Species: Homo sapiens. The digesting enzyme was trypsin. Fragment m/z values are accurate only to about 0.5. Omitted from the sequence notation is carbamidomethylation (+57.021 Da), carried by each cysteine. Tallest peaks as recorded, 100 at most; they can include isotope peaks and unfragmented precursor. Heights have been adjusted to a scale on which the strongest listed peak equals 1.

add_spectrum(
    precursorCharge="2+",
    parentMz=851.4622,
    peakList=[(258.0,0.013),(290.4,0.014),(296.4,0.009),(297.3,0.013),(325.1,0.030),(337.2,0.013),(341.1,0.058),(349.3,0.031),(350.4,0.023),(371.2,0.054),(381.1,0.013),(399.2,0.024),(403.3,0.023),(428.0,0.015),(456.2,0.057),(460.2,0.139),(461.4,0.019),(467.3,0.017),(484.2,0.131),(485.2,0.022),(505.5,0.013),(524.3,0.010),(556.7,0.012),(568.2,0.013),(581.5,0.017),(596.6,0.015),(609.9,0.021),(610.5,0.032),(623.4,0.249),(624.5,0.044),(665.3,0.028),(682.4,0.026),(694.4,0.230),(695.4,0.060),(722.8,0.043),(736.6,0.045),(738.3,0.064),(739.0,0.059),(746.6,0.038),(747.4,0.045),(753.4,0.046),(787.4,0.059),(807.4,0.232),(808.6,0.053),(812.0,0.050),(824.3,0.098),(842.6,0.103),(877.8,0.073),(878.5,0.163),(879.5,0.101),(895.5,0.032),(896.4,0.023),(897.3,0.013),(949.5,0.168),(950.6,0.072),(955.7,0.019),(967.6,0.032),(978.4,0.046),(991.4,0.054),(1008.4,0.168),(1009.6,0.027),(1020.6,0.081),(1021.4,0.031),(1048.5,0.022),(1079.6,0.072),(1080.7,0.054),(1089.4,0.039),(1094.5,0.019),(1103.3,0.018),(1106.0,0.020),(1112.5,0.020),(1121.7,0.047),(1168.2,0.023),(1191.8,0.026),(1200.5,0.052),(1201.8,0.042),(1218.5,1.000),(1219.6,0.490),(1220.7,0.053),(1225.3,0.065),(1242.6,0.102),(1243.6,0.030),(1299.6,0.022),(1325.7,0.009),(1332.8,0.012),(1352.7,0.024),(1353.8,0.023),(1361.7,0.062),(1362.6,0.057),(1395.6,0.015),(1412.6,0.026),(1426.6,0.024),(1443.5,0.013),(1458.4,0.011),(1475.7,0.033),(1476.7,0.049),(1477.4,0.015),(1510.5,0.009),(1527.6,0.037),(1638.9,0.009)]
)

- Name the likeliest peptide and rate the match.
  IINE(me)PTAAAIAYGLDR
Certainty: 0.90

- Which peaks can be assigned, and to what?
  403.3  y3
460.2  y4
623.4  y5
694.4  y6
807.4  y7
878.5  y8
949.5  y9
1020.6  y10
1218.5  y12
609.9  y12^2
1361.7  y13
1475.7  y14
341.1  b3
484.2  b4
682.4  b6
753.4  b7
824.3  b8
895.5  b9
1008.4  b10
1079.6  b11
1242.6  b12
1299.6  b13
665.3  b6-NH3
991.4  b10-NH3
456.2  a4
842.6  precursor-H2O^2
461.4  y4 13C
485.2  b4 13C
624.5  y5 13C
695.4  y6 13C
808.6  y7 13C
879.5  y8 13C
896.4  b9 13C
950.6  y9 13C
1009.6  b10 13C
1021.4  y10 13C
1080.7  b11 13C
1219.6  y12 13C
1243.6  b12 13C
1362.6  y13 13C

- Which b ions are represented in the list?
  b3, b4, b6, b7, b8, b9, b10, b11, b12 and b13.

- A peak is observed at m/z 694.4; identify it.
  m/z 694.4 is identified as y6, representing the last 6 residues (AYGLDR), charge 1+.

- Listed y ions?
  y3, y4, y5, y6, y7, y8, y9, y10, y12, y13 and y14.